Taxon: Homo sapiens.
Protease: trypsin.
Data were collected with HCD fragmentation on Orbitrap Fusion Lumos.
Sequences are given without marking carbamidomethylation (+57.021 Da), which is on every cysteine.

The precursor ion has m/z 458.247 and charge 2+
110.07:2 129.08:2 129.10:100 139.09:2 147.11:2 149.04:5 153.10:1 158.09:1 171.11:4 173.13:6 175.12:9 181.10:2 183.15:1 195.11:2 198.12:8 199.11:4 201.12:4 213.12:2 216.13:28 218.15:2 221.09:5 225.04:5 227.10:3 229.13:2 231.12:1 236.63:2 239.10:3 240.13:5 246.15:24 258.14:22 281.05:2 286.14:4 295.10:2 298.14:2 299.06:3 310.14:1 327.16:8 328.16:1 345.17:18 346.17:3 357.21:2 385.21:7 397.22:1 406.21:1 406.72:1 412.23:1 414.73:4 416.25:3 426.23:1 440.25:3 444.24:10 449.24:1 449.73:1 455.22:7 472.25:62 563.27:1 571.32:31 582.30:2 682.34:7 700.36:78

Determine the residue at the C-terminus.
Arginine, symbol R.

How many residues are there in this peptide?
A total of 8 residues.

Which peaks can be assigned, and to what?
m/z 175.12: y1
m/z 246.15: y2
m/z 472.25: y4
m/z 236.63: y4^2+
m/z 571.32: y5
m/z 700.36: y6
m/z 414.73: y7^2+
m/z 216.13: b2
m/z 345.17: b3
m/z 444.24: b4
m/z 158.09: y1-NH3
m/z 229.13: y2-NH3
m/z 455.22: y4-NH3
m/z 682.34: y6-H2O
m/z 406.21: y7-NH3^2+
m/z 198.12: b2-H2O
m/z 199.11: b2-NH3
m/z 327.16: b3-H2O
m/z 426.23: b4-H2O
m/z 416.25: a4
m/z 449.24: precursor-H2O^2+
m/z 449.73: precursor-NH3^2+
m/z 227.10: PE internal
m/z 240.13: KE-H2O internal
m/z 258.14: KE internal
m/z 298.14: PEA internal
m/z 357.21: KEV internal
m/z 406.72: y7-NH3^2+ isotope

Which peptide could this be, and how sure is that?
SKEVPEAR
Estimated confidence: 0.99

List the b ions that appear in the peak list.
b2, b3 and b4.